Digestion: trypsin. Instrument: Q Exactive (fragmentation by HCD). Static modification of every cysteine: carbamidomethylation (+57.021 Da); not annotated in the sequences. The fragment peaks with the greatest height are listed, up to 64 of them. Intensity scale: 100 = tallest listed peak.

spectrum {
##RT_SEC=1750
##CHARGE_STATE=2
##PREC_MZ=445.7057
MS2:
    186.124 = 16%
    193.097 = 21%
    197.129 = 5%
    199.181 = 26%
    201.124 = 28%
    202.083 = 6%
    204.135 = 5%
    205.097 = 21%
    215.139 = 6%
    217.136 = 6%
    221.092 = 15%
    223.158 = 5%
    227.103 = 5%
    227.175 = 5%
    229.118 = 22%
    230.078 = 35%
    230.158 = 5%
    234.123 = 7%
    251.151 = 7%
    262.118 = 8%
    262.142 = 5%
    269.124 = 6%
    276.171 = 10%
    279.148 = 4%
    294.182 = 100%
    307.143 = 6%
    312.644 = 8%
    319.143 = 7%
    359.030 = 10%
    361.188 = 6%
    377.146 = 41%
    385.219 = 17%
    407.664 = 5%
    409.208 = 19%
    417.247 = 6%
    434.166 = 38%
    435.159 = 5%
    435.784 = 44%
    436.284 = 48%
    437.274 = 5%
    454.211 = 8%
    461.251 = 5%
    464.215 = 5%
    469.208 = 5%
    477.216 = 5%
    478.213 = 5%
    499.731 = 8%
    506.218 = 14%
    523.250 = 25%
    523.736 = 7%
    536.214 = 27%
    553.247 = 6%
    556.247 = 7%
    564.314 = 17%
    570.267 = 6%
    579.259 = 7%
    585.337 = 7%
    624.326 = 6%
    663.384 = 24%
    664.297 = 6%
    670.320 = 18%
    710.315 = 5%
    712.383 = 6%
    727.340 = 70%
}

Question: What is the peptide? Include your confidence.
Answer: YGFNDFK
ID confidence: almost certain, 99%
Other contenders: none in contention

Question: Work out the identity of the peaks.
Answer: 193.097 -> a2, 221.092 -> b2, 276.171 -> y2-H2O, 294.182 -> y2, 319.143 -> GFN internal, 377.146 -> FND internal, 409.208 -> y3, 434.166 -> GFND internal, 523.250 -> y4, 670.320 -> y5, 710.315 -> y6-NH3, 727.340 -> y6

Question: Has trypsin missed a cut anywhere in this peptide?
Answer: No missed sites.

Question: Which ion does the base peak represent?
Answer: m/z 294.182 represents y2, namely the last 2 residues (FK), charge 1+.

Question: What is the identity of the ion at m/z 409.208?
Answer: Ion: y3. m/z: 409.208. Corresponds to the last 3 residues (DFK), charge 1+.